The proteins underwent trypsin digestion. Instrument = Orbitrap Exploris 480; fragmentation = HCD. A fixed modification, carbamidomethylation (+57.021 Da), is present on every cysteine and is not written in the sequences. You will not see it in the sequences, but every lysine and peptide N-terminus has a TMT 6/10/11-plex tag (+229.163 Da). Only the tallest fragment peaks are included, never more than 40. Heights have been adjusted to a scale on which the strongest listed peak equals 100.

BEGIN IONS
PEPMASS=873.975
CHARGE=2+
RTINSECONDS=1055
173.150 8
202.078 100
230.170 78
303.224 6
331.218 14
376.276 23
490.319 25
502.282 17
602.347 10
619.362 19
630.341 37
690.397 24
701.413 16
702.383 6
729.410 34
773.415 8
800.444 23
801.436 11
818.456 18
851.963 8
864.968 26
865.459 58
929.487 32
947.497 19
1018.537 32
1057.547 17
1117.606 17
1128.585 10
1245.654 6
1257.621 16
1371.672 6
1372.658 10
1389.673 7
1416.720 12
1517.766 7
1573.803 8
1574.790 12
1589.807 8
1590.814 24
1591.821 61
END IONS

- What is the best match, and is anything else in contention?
  TGNQVAEQAENK (almost certain, 99%)

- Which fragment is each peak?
  m/z 230.17: intact tag
m/z 303.22: a1
m/z 331.22: b1
m/z 376.28: y1
m/z 490.32: y2
m/z 502.28: b3
m/z 602.35: a4
m/z 619.36: y3
m/z 630.34: b4
m/z 690.40: y4
m/z 701.41: a5
m/z 729.41: b5
m/z 800.44: b6
m/z 801.44: y5-NH3
m/z 818.46: y5
m/z 864.97: p-H2O²⁺
m/z 865.46: p-NH3²⁺
m/z 929.49: b7
m/z 947.50: y6
m/z 1018.54: y7
m/z 1057.55: b8
m/z 1117.61: y8
m/z 1128.59: b9
m/z 1245.65: y9
m/z 1257.62: b10
m/z 1371.67: b11
m/z 1416.72: y11

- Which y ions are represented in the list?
  y1, y2, y3, y4, y5, y6, y7, y8, y9 and y11.

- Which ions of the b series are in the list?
  b1, b3, b4, b5, b6, b7, b8, b9, b10 and b11.